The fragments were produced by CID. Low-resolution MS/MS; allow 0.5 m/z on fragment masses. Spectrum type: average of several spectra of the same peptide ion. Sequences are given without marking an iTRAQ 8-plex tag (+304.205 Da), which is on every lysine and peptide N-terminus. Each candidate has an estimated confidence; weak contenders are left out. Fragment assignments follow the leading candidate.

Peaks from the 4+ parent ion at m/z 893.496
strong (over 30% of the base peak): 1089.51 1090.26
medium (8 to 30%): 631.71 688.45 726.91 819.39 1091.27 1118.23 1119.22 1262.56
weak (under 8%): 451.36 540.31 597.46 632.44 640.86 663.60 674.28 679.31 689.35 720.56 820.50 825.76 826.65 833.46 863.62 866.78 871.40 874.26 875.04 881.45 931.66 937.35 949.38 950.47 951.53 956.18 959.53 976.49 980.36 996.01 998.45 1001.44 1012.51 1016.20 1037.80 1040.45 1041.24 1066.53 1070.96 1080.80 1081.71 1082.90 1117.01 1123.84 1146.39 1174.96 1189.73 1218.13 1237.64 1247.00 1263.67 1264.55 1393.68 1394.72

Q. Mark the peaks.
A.
451.36,y1 +K
1041.24,y14²⁺
1089.51,y15²⁺ +P
726.91,y15³⁺
1146.39,y16²⁺ +I
1189.73,y17²⁺ +S
819.39,b5
1393.68,b11
1262.56,b10-H2O
688.45,y14-H2O³⁺ or b11-H2O²⁺
1394.72,b11+i

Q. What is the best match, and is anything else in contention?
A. {"NLMGVMEGGSIPALSGLEDALKAEQK": 0.99}

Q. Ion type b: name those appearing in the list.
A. b5 and b11.